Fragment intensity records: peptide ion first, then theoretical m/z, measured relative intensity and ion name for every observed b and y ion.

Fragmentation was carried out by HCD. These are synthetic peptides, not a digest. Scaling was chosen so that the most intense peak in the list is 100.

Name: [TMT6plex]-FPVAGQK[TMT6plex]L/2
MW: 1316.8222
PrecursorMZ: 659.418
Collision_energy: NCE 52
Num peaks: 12
132.10 1 y1+
377.24 100 b1+
474.29 22 b2+
489.36 25 y2+
573.36 15 b3+
617.42 5 y3+
644.40 6 b4+
674.44 13 y4+
701.42 3 b5+
745.48 14 y5+
844.55 5 y6+
941.60 2 y7+

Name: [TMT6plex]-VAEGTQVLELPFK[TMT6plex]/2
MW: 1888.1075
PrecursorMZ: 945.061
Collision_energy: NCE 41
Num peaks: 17
329.24 81 b1+
376.28 73 y1+
400.28 48 b2+
523.34 15 y2+
529.32 40 b3+
586.34 20 b4+
620.40 100 y3+
687.39 23 b5+
733.48 20 y4+
815.45 56 b6+
862.52 6 y5+
914.51 33 b7+
975.61 6 y6+
1027.60 18 b8+
1074.68 2 y7+
1156.64 21 b9+
1269.73 4 b10+

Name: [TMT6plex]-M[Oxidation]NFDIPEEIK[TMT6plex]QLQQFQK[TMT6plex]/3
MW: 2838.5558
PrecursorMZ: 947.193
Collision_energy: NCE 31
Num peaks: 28
376.28 44 y1+
377.21 8 b1+
491.25 3 b2+
504.33 16 y2+
638.32 4 b3+
651.40 21 y3+
753.34 36 b4+
753.46 14 y8++
779.46 19 y4+
810.01 21 y9++
846.46 17 b10++
866.43 27 b5+
874.53 18 y10++
907.52 30 y5+
910.49 23 b11++
967.03 18 b12++
987.57 79 y12++
1020.60 20 y6+
1031.06 15 b13++
1044.12 100 y13++
1092.52 6 b7+
1095.09 9 b14++
1101.63 18 y14++
1148.66 18 y7+
1168.62 11 b15++
1175.16 11 y15++
1221.57 9 b8+
1232.19 26 y16++

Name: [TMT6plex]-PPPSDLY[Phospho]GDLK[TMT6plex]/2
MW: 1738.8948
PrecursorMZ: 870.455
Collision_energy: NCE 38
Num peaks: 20
327.22 15 b1+
376.28 67 y1+
424.28 5 b2+
489.36 100 y2+
604.39 7 y3+
608.36 7 b4+
658.82 7 y9++
661.41 16 y4+
707.35 11 y10++
723.39 42 b5+
836.47 6 b6+
904.44 11 y5+
1017.52 28 y6+
1079.50 3 b7+
1132.55 5 y7+
1219.58 11 y8+
1251.55 23 b9+
1316.63 17 y9+
1364.63 3 b10+
1413.69 25 y10+

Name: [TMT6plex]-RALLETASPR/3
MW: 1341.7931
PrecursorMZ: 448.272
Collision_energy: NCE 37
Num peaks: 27
175.12 44 y1+
180.11 1 y3++
193.64 26 b1++
229.16 17 b2++
266.15 2 y5++
272.17 26 y2+
285.70 19 b3++
342.24 15 b4++
359.20 33 y3+
386.27 4 b1+
406.76 53 b5++
430.24 58 y4+
457.29 53 b6++
492.81 57 b7++
531.29 100 y5+
536.32 50 b8++
570.39 10 b3+
584.85 7 b9++
660.33 65 y6+
683.48 6 b4+
773.42 22 y7+
812.52 11 b5+
886.50 11 y8+
913.57 8 b6+
957.54 9 y9+
984.60 4 b7+
1071.64 3 b8+

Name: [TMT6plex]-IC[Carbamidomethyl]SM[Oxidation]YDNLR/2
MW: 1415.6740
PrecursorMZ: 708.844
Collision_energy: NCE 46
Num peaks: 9
175.12 100 y1+
288.20 16 y2+
343.25 70 b1+
402.25 89 y3+
503.28 40 b2+
517.27 7 y4+
590.32 41 b3+
680.34 11 y5+
737.35 29 b4+

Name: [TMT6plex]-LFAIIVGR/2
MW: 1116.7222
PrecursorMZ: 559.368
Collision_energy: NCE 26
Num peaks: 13
175.12 100 y1+
232.14 3 y2+
331.21 2 y3+
343.25 24 b1+
444.29 4 y4+
490.32 7 b2+
557.38 4 y5+
628.41 8 y6+
674.44 14 b4+
775.48 22 y7+
787.53 18 b5+
886.60 8 b6+
943.62 10 b7+

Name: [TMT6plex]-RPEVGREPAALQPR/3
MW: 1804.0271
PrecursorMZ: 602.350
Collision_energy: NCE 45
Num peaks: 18
175.12 100 y1+
272.17 41 y2+
306.69 6 b3++
386.27 22 b1+
400.23 10 y3+
462.78 15 b6++
513.31 24 y4+
519.30 10 y9++
584.35 28 y5+
597.34 28 y11++
611.35 12 b9++
646.87 20 b10++
655.39 23 y6+
703.41 10 b11++
710.39 23 y13++
752.44 86 y7+
768.46 12 b5+
881.48 20 y8+